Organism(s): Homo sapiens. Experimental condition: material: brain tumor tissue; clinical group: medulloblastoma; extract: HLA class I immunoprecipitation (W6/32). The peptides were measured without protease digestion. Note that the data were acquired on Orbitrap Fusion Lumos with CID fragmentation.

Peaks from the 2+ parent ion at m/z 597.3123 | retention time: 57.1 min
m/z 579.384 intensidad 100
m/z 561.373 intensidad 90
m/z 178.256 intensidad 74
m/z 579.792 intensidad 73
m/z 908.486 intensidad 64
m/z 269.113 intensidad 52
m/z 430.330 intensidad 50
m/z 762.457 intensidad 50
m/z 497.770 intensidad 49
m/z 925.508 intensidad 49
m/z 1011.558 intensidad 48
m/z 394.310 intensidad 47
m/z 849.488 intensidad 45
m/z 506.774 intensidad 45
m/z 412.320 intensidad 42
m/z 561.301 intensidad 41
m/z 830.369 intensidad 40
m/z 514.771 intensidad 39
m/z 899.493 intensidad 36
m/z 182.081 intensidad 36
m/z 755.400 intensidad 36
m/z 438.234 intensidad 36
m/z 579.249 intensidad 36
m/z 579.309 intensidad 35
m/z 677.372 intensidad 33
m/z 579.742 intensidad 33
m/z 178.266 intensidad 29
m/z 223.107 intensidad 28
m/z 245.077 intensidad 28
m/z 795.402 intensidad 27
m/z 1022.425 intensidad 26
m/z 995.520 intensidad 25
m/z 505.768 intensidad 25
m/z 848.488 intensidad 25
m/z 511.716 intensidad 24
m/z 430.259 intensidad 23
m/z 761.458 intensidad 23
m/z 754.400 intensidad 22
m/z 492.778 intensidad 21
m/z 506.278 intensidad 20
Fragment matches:
- 182.081: y1 +Y
- 269.113: y2 +S
- 925.508: b8
- 506.774: b9++ +S
- 795.402: b7-NH3
- 908.486: b8-NH3
- 995.520: b9-NH3
- 497.770: b9-H2O++
Likeliest peptide: QEALRDVLSY (tentative, 60%); or none of these (tentative, 40%)
Likely also present: DEVSPLLKQY/2 at m/z 596.32, with b2 245.077, y3 438.234, b7 754.400, y6 761.458, y7 848.488